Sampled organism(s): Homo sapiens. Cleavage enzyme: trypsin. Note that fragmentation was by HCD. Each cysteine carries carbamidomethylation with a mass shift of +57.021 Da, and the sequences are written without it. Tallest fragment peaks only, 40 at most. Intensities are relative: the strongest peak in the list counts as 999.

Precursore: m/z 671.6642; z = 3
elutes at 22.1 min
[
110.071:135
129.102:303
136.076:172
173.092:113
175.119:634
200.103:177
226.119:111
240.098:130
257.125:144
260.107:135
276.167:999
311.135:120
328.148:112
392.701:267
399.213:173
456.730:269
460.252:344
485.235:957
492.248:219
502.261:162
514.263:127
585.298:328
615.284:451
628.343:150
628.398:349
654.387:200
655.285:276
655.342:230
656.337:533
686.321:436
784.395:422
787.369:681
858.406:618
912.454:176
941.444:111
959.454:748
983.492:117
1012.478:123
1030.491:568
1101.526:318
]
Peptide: KQQEAAQQAATATASEHSR
Certainty: almost certain
Formula: C80H133N29O32
Calculated mass: 2011.9671 Da
Explained intensity: 64%
Bond coverage: 13 of 18
Protein: Sodium channel protein type 1 subunit alpha (SCN1A, P35498)
Residues: 453-471
Species: Homo sapiens
Neutral mass: 2011.971 Da
Peaks accounted for:
m/z 110.071: imm H
m/z 173.092: internal-AT
m/z 175.119: y1
m/z 200.103: internal-AQ
m/z 257.125: internal-QQ
m/z 392.701: b7++
m/z 399.213: y3
m/z 456.730: b8++
m/z 492.248: b9++
m/z 514.263: b4
m/z 585.298: b5
m/z 615.284: y5
m/z 628.343: a6
m/z 656.337: b6
m/z 686.321: y6
m/z 784.395: b7
m/z 787.369: y7
m/z 858.406: y8
m/z 912.454: b8
m/z 941.444: y9-H2O
m/z 959.454: y9
m/z 983.492: b9
m/z 1012.478: y10-H2O
m/z 1030.491: y10
m/z 1101.526: y11